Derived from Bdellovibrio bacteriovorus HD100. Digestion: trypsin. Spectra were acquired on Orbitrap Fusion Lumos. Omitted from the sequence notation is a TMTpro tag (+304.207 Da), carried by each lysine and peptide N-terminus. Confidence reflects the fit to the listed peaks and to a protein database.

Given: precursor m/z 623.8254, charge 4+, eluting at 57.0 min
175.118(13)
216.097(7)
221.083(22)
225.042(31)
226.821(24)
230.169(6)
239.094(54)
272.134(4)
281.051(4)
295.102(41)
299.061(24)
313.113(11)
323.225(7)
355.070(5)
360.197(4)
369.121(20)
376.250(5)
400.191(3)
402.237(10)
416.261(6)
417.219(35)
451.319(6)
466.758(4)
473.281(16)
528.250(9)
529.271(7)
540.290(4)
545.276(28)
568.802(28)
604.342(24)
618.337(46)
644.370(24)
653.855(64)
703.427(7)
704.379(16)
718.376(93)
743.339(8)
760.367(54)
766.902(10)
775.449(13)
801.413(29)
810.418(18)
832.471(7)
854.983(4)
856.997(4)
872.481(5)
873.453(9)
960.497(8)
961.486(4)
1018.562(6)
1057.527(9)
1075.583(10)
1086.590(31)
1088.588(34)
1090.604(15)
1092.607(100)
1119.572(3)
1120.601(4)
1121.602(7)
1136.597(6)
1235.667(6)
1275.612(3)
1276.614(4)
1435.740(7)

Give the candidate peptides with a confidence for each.
NRIDEFGVAEPSISQQGANR
Estimated confidence: 0.99

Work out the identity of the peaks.
y1 at 175.118 | y3 at 360.197 | y4 at 417.219 | y5 at 545.276 | y7 at 760.367 | y8 at 873.453 | y10 at 1057.527 | y10++ at 529.271 | b4++ at 402.237 | b5++ at 466.758 | b6++ at 540.290 | b7 at 1136.597 | b7++ at 568.802 | b8 at 1235.667 | b8++ at 618.337 | b9++ at 653.855 | b10 at 1435.740 | b10++ at 718.376 | b11++ at 766.902 | b12++ at 810.418 | y2-NH3 at 272.134 | y4-NH3 at 400.191 | y5-NH3 at 528.250 | y7-NH3 at 743.339 | b7-NH3 at 1119.572 | b12-H2O++ at 801.413 | SQ internal at 216.097

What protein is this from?
Protein translocase subunit SecD (secD, Q6MKZ2), residues 159 to 178.

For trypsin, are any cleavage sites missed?
The count is 1, after R2.